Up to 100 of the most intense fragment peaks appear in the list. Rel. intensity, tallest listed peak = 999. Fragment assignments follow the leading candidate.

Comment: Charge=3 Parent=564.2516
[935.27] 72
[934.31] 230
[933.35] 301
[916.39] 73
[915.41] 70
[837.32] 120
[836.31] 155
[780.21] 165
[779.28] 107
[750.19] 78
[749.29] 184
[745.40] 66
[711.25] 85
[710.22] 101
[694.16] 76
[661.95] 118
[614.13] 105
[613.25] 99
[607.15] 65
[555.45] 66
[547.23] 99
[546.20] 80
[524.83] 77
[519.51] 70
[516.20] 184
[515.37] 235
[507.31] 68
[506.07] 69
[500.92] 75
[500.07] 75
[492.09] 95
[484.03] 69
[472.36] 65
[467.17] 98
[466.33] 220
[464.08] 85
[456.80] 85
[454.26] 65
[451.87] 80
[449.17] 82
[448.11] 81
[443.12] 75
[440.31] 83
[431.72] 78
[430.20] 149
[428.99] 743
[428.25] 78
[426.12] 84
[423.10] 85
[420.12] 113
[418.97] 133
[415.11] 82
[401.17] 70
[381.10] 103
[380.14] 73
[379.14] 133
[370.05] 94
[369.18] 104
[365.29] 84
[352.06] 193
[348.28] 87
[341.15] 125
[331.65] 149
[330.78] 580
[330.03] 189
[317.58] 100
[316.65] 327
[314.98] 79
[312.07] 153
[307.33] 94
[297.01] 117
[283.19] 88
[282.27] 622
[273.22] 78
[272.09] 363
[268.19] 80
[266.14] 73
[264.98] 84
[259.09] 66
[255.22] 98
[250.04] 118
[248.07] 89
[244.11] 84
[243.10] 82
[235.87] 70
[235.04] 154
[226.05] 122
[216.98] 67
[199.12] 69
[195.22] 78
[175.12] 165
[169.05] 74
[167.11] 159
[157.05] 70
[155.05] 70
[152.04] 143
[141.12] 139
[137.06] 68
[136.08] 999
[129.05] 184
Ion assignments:
175.12 → y1 +R
272.09 → y2 +P
401.17 → y3 +E
749.29 → y6 +SFN
836.31 → y7 +S
933.35 → y8 +P
199.12 → b3^2+ +HKM
428.25 → b7^2+
157.05 → y1-H2O
915.41 → y8-H2O
916.39 → y8-NH3
248.07 → b2-H2O
330.78 → b6-H3PO4^2+
466.33 → b9-H3PO4^2+
369.18 → a3
282.27 → b5-H3PO4^2+ or b8-H3PO4^3+
379.14 → b3-H2O or b7-H3PO4^2+
710.22 → b12^2+ or b13-H3PO4^2+
750.19 → y6 isotope
934.31 → y8 isotope
Candidate sequences:
- HKMS(ph)PPPSSFNEPR (prob. 98%)
Elemental formula: C70H108N21O24PS; Precursor error: -0.3 ppm; Taxon: Mus musculus

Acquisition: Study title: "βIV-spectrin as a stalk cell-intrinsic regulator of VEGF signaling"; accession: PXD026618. The sample was sourced from Mus musculus. Sample conditions: material: endothelial cells; extract: phosphopeptide enrichment, TiO2. The instrument used was Orbitrap Fusion Lumos. Fragment masses are of low resolution, good to about 0.5 m/z.